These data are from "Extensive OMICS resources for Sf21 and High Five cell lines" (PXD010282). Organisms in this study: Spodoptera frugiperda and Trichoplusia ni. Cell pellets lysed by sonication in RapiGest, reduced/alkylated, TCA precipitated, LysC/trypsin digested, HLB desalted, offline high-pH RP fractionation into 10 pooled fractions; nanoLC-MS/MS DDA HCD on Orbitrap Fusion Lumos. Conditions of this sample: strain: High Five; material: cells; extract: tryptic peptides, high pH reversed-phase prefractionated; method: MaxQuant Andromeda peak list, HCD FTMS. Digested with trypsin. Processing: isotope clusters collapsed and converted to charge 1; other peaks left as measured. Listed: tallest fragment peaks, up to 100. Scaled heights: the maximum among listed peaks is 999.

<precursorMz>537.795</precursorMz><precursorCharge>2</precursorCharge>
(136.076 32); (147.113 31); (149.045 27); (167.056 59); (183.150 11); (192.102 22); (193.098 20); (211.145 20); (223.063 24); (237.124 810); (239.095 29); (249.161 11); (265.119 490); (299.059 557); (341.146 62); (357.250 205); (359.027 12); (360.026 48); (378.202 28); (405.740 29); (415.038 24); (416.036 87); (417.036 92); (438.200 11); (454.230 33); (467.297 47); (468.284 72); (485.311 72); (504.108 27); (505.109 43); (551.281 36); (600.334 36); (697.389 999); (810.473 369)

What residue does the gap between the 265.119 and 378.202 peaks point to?
The gap amounts to 113.083; the matching residue is leucine or isoleucine (L/I) at residue mass 113.084.

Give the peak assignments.
ion	m/z
y1 +K	147.113
y3 +PL	357.250
y4 +Q	485.311
y5 +D	600.334
y6 +P	697.389
y7 +L	810.473
y7^2	405.740
b2 +TY	265.119
b3 +L	378.202
y4-H2O	467.297
y4-NH3	468.284
a2	237.124
int LP-CO	183.150
int LP	211.145
int PDQ	341.146
int PDQP	438.200
int LPDQ	454.230
int PDQPL	551.281
imm. Y	136.076

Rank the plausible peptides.
#1 TYLPDQPLK (0.99)

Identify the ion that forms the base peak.
Identity of m/z 697.389: y6 - the last 6 residues (PDQPLK), charge 1+.

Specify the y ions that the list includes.
y1, y3, y4, y5, y6 and y7.

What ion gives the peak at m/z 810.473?
m/z 810.473 is y7: the last 7 residues (LPDQPLK), charge 1+.

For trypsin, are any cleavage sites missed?
No site was missed.